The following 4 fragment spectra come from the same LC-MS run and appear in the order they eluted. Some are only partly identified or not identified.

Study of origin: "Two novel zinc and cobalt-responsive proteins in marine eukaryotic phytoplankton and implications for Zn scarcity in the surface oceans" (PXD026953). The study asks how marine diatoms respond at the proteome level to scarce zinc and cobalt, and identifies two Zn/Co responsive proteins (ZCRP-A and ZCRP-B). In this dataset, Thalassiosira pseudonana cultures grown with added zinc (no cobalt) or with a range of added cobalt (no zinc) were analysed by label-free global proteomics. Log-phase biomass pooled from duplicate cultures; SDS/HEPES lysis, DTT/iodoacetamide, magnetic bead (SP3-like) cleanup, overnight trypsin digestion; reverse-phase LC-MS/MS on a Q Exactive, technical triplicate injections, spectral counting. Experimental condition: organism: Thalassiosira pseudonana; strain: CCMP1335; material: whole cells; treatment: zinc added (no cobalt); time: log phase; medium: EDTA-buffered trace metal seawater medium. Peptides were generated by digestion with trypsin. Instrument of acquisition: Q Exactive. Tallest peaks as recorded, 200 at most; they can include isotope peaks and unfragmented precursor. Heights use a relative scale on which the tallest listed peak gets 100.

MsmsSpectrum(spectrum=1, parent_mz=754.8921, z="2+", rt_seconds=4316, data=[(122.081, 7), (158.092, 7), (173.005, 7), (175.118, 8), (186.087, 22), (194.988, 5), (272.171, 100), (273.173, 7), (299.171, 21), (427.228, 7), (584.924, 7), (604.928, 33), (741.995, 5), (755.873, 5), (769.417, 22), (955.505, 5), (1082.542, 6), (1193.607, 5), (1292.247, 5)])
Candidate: NALQQGQPLTADPR, probability 0.90
Modified residues: none | Precursor mass error: -3.1 ppm | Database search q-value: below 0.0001 | From protein: Mitochondrial carrier protein (THAPSDRAFT_25808, B8CG34) | Location: 33-46
Marked peaks: 272.171 = y2, 769.417 = y7, 186.087 = b2, 299.171 = b3, 175.118 = y1, 273.173 = y2 isotope, 427.228 = b4, 158.092 = a2

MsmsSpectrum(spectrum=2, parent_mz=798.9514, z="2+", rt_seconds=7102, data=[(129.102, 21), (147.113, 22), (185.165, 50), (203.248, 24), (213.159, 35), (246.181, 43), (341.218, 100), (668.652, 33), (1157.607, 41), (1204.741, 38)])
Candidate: IVQVNNDENILVVK, probability 0.90
Modified residues: none | Precursor mass error: -0.0 ppm | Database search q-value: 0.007 | From protein: Large ribosomal subunit protein uL3c (rpl3, A0T0X2) | Location: 177-190
Marked peaks: 341.218 = b3, 185.165 = a2, 246.181 = y2, 1157.607 = y10, 213.159 = b2, 147.113 = y1, 129.102 = y1-H2O

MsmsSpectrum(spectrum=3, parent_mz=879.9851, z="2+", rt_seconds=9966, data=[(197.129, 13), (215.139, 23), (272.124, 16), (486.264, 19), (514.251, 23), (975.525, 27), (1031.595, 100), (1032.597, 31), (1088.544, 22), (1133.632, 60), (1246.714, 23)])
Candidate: EIDGVLTPTNNFVLVK, probability 0.60 / none of these, probability 0.40
Marked peaks: 1031.595 = y9, 1032.597 = y9 isotope, 215.139 = a2, 514.251 = b5, 272.124 = DGV internal

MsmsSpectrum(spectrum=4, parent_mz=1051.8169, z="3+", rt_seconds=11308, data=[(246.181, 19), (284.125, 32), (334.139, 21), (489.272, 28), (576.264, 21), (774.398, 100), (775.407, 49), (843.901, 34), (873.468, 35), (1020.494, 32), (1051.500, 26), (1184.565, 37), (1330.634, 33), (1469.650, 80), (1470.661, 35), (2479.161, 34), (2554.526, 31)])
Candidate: GFEEIINGEHDDLPEGAFYM(ox)VGDINEVK, probability 0.90
Modified residues: oxidation on M20 | Precursor mass error: +0.1 ppm | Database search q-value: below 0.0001 | From protein: ATP synthase subunit beta (THAPS_41256, B5YP88) | Location: 465-492
Marked peaks: 774.398 = y7, 1469.650 = b13, 775.407 = y7 isotope, 873.468 = y8, 1470.661 = b13 isotope, 1330.634 = y11, 1020.494 = y9, 284.125 = PEG internal, 334.139 = b3, 576.264 = b5, 246.181 = y2